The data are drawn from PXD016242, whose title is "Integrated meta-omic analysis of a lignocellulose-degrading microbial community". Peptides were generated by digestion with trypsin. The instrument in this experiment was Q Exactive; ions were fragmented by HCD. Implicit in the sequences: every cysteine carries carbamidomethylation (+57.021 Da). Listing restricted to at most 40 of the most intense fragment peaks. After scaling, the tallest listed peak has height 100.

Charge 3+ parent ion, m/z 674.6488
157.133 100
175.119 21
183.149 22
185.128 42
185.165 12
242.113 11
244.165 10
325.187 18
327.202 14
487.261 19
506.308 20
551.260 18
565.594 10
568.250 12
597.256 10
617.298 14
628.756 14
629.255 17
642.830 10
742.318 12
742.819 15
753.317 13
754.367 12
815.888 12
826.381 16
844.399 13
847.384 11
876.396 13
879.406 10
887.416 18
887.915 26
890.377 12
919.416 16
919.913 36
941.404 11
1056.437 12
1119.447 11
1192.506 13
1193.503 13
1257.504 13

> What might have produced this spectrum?
ALSGPINIHNDHSDTM(ox)GAR
Estimated probability: 0.90
Runners-up: -

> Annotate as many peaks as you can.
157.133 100 a2+
175.119 21 y1+
183.149 22 none
185.128 42 b2+
185.165 12 none
242.113 11 internal SGP
244.165 10 a3+
325.187 18 internal PIN
327.202 14 none
487.261 19 y5-CH4SO+
506.308 20 none
551.260 18 y5+
565.594 10 none
568.250 12 none
597.256 10 none
617.298 14 none
628.756 14 y11++
629.255 17 y11++ M+1
642.830 10 none
742.318 12 y13++
742.819 15 y13++ M+1
753.317 13 y7+
754.367 12 none
815.888 12 none
826.381 16 y8-CH4SO+
844.399 13 none
847.384 11 y15++
876.396 13 none
879.406 10 none
887.416 18 y17-CH4SO++
887.915 26 y17-CH4SO++ M+1
890.377 12 y8+
919.416 16 y17++
919.913 36 none
941.404 11 y9-CH4SO+
1056.437 12 none
1119.447 11 y10+
1192.506 13 y11-CH4SO+
1193.503 13 y11-CH4SO+ M+1
1257.504 13 none

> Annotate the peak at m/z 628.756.
At m/z 628.756 the ion is y11++, which denotes the last 11 residues (HNDHSDTMGAR), charge 2+.

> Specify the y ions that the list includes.
y1, y5, y7, y8, y10, y11, y13, y15 and y17.